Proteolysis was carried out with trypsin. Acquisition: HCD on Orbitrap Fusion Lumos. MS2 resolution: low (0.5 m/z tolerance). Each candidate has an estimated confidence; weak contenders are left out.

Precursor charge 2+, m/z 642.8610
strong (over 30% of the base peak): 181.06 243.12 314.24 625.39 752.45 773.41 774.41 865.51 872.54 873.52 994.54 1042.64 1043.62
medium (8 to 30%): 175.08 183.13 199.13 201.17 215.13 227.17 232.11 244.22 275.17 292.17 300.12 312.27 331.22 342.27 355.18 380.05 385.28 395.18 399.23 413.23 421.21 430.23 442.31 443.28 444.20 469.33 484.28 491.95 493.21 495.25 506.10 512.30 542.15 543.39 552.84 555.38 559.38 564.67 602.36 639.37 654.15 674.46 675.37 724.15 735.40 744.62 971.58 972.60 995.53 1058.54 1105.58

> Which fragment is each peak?
175.08 y1
215.13 a2 or y2-NH3
232.11 y2
243.12 b2
314.24 b3
331.22 y3
385.28 a4
395.18 b4-H2O
413.23 b4
430.23 y4
484.28 a5
512.30 b5
559.38 y5
674.46 y6
773.41 y7
774.41 y7 iso1
872.54 y8
873.52 y8 iso1
971.58 y9
972.60 y9 iso1
1042.64 y10
1043.62 y10 iso1

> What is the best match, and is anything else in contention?
LEAVVVDEVVGR
Confidence in the match: 99%

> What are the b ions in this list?
b2, b3, b4 and b5.